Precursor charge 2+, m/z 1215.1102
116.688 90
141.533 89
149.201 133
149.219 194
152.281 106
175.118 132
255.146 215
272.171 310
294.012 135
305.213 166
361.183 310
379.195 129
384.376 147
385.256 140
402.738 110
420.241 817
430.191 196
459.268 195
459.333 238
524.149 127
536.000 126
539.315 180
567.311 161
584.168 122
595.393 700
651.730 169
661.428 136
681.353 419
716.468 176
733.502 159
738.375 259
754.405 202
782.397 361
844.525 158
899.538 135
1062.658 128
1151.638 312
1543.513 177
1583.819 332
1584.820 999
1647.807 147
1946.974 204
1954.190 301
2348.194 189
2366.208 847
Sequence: (tmtpro)-DFNTPSYQQSM(ox)NTPILPR
Match confidence: 0.75
Could also be: (tmtpro)-DFNTP(ox)SYQQSMNTPILPR (0.15)
Localization is not certain.
Species: Mus musculus
Peak labels (first sequence):
175.12 → y1
255.15 → y2-NH3
272.17 → y2
305.21 → cleaved tag
385.26 → y3
420.24 → b1
539.32 → a2
567.31 → b2
595.39 → y5
681.35 → b3
754.41 → a4
782.40 → b4
1583.82 → y14-CH4SO
1647.81 → y14

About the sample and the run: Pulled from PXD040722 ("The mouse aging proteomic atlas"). Sample source (organism): Mus musculus. Sample conditions: strain: C57BL/6J; genotype: wild type; mixed in run: ages 6, 15, 24 and 30 months. Proteolysis was carried out with trypsin. Data were collected on Orbitrap Fusion Lumos.